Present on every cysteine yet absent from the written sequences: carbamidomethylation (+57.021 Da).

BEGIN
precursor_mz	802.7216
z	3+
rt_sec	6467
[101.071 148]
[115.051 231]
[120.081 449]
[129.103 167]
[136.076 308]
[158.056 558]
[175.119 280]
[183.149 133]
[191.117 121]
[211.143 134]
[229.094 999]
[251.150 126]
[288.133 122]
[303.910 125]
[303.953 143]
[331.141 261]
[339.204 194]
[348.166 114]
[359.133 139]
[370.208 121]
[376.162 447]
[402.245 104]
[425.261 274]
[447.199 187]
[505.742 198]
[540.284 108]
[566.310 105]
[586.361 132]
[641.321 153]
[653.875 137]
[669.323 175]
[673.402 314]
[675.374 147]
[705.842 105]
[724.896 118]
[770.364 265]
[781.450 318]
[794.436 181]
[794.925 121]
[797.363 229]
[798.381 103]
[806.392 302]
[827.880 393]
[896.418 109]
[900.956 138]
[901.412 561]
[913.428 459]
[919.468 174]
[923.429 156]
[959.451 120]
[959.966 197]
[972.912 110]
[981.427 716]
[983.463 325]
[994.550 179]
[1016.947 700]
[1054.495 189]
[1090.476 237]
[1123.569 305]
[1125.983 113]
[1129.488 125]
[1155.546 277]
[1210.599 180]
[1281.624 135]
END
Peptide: HLMALTMDPLQTASVQW(diox)FER (85%)
Monoisotopic mass: 2405.1508 Da
Source protein: Adenylosuccinate lyase (Adsl, P54822)
Residues: 310-329
Precursor neutral mass: 2405.143 Da
Peak identities: 101.071 [imm(Q)] | 120.081 [imm(F)] | 175.119 [y1] | 251.150 [b2] | 339.204 [internal PLQ] | 505.742 [b9(2+)] | 566.310 [b5] | 797.363 [y5] | 896.418 [y6] | 913.428 [b8] | 983.463 [y7] | 1054.495 [y8] | 1123.569 [b10] | 1155.546 [y9]

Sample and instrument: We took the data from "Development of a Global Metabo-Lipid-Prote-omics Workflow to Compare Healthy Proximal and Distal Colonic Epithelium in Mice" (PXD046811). Sample from Mus musculus. The sample: genotype: wild type; health: healthy. The proteins were cleaved with trypsin. Recorded with HCD fragmentation (instrument: Q Exactive HF-X).